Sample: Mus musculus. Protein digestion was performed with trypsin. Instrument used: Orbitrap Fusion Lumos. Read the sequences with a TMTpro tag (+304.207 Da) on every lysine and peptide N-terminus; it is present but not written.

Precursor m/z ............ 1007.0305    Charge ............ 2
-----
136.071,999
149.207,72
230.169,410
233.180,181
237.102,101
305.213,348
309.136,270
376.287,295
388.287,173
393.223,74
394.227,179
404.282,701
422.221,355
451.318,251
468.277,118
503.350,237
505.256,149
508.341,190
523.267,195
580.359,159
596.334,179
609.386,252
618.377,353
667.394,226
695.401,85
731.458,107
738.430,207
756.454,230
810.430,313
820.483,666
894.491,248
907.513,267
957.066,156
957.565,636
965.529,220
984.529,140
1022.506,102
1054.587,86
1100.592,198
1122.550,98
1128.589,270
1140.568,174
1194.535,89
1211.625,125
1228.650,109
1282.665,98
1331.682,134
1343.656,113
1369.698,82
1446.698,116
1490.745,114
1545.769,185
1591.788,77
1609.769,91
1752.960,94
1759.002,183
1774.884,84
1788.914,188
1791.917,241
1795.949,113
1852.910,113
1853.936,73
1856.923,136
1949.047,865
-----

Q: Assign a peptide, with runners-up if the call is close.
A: VVDLM[Dioxidation]AYM[Oxidation]ASKE
Confidence in the match: probable

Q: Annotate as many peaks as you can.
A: y2 (580.359), y3 (667.394), y4 (738.430), y11 (1609.769), b1 (404.282), b2 (503.350), b3 (618.377), b4 (731.458), b5 (894.491), b6 (965.529), b7 (1128.589), y6-CH4SO (984.529), y9-CH4SO (1331.682), y10-CH4SO (1446.698), y11-CH4SO (1545.769), b8-CH4SO (1211.625), b9-CH4SO (1282.665), b10-CH4SO (1369.698), a1 (376.287), a7 (1100.592), intact tag (305.213)

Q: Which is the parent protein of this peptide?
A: Glyceraldehyde-3-phosphate dehydrogenase (Gapdh, P16858), residues 322 to 333 (shared; other genes: 3).

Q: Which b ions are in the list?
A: b1, b2, b3, b4, b5, b6 and b7.

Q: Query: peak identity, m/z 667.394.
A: m/z 667.394 is y3: the last 3 residues (SKE), charge 1+.